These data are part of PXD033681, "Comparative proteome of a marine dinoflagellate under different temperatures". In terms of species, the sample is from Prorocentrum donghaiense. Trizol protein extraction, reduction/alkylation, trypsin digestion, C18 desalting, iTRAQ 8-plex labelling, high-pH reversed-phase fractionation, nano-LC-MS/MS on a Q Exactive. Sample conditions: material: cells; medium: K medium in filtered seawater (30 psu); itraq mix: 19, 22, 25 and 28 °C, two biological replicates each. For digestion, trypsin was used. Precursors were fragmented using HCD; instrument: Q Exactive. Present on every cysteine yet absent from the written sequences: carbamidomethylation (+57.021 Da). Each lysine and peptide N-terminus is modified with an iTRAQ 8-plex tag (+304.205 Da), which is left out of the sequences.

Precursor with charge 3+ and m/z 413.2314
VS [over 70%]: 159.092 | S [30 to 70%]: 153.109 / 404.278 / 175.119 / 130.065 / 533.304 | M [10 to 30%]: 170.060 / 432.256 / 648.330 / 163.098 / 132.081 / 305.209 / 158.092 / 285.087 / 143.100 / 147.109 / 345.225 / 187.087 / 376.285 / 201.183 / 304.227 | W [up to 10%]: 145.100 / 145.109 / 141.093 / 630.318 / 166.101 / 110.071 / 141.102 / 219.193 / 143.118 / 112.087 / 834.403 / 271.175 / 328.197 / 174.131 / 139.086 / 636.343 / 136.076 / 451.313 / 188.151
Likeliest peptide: VWDTSGLR (0.99)
PTMs: only the fixed ones
Formula: C48[13C]7H88N15[15N]O16
Intensity explained: 50%
From protein: COPA/B second beta-propeller domain-containing protein (PCOR1329_LOCUS65758, A0ABN9WBC1)
Measured neutral mass: 1236.672 Da
Interpreted peaks:
| m/z | ion |
|---|---|
| 175.12 | y1+ |
| 345.23 | y3+ |
| 432.26 | y4+ |
| 533.30 | y5+ |
| 648.33 | y6+ |
| 834.40 | y7+ |
| 404.28 | b1+ |
| 158.09 | y1-NH3+ |
| 271.18 | y2-NH3+ |
| 328.20 | y3-NH3+ |
| 630.32 | y6-H2O+ |
| 376.29 | a1+ |
| 112.09 | immonium R-NH3 |
| 159.09 | immonium W |